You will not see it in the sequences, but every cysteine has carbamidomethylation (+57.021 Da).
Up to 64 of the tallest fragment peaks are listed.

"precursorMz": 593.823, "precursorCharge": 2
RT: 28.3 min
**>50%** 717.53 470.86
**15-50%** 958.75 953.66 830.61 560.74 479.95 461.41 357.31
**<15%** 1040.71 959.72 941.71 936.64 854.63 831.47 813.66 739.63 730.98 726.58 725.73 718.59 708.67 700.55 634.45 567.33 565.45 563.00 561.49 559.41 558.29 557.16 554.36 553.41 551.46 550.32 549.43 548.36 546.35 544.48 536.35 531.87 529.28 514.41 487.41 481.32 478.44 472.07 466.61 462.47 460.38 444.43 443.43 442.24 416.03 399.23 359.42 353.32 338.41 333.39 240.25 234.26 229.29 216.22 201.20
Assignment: VEQLQQQVSK - 99%
Mods: none
Monoisotopic mass: 1185.6354 Da
Share of listed intensity explained: 68%
Cleavages seen: 8 of 9
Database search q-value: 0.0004
Stretches of unproven order: none
Matched peaks:
m/z 201.20: a2
m/z 216.22: y2-H2O
m/z 229.29: b2
m/z 234.26: y2
m/z 333.39: y3
m/z 357.31: b3
m/z 359.42: y6^2
m/z 416.03: y7^2
m/z 443.43: y4-H2O
m/z 444.43: y4-NH3
m/z 461.41: y4
m/z 470.86: y8-H2O^2
m/z 479.95: y8^2
m/z 544.48: y9^2
m/z 700.55: y6-NH3
m/z 717.53: y6
m/z 718.59: y6+i
m/z 726.58: b6
m/z 813.66: y7-NH3
m/z 830.61: y7
m/z 831.47: y7+i
m/z 854.63: b7
m/z 936.64: b8-NH3
m/z 941.71: y8-NH3
m/z 953.66: b8
m/z 958.75: y8
m/z 959.72: y8+i
m/z 1040.71: b9

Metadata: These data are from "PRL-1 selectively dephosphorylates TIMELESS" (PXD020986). The sample was sourced from Drosophila melanogaster. Experimental condition: strain: S2; material: cells, immunoprecipitated gel band. The proteins had been digested by trypsin. Instrument used: LTQ Orbitrap Elite. Fragmentation used: CID. Expect fragment mass errors of up to 0.5 m/z.